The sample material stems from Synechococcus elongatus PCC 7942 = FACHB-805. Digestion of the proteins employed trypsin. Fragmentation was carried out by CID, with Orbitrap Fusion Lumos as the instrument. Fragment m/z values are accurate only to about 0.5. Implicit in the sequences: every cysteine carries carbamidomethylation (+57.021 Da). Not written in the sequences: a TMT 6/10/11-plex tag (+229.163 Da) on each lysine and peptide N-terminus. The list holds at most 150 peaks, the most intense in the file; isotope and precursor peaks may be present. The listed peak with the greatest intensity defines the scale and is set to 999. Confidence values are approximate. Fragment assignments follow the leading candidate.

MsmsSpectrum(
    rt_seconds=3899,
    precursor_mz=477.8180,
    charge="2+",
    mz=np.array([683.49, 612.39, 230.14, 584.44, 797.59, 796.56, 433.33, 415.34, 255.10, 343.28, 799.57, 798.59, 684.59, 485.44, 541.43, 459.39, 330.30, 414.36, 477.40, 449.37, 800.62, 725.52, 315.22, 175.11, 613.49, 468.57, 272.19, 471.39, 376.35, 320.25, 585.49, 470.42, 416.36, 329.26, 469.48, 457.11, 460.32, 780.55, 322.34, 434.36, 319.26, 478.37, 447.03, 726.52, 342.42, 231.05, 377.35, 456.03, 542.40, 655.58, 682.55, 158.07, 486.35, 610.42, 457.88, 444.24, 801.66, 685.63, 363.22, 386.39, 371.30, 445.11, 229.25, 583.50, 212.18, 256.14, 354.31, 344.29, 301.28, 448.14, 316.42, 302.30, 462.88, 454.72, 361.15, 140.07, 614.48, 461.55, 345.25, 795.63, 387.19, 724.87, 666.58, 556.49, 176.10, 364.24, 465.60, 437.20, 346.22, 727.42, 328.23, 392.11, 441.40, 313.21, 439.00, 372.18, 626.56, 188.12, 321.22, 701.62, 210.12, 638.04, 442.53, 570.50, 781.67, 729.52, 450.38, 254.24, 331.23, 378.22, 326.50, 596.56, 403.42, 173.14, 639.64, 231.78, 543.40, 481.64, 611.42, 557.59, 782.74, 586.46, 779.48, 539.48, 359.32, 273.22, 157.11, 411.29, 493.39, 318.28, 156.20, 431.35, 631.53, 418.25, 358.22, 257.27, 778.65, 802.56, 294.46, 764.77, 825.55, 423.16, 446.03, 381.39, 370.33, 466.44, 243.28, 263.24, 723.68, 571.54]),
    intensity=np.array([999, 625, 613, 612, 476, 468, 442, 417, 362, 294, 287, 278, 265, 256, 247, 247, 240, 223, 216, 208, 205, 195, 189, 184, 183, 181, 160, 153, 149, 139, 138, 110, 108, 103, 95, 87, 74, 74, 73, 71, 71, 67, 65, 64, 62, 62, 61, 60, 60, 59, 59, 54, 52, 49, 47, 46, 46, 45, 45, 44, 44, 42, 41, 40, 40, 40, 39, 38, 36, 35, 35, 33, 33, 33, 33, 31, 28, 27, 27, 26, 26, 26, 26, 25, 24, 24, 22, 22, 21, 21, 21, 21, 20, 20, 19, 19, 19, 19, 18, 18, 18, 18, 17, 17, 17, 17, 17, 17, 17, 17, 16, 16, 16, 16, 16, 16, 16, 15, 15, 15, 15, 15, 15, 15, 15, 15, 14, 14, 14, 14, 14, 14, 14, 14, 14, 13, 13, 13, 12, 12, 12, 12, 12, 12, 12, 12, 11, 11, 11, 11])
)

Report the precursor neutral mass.
The value is 953.621 Da, the product of (m/z − 1.00728) and 2.

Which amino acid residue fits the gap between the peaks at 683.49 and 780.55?
The interval measures 97.06 and matches proline (P), residue mass 97.05.

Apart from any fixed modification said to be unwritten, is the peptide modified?
No reportable modification.

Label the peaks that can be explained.
y1 +R (175.11), y2 +P (272.19), y3 +V (371.30), y4 +V (470.42), y5 +A (541.43), y6 +A (612.39), b1 +L (343.28), b2 +A (414.36), b3 +A (485.44), b4 +V (584.44), b5 +V (683.49), b6 +P (780.55), a1 (315.22), a2 (386.39), b3 isotope (486.35), y5 isotope (542.40), b4 isotope (585.49), y6 isotope (613.49), b5 isotope (684.59), b6 isotope (781.67)

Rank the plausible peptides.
{"LAAVVPR": "near certain, 99%"}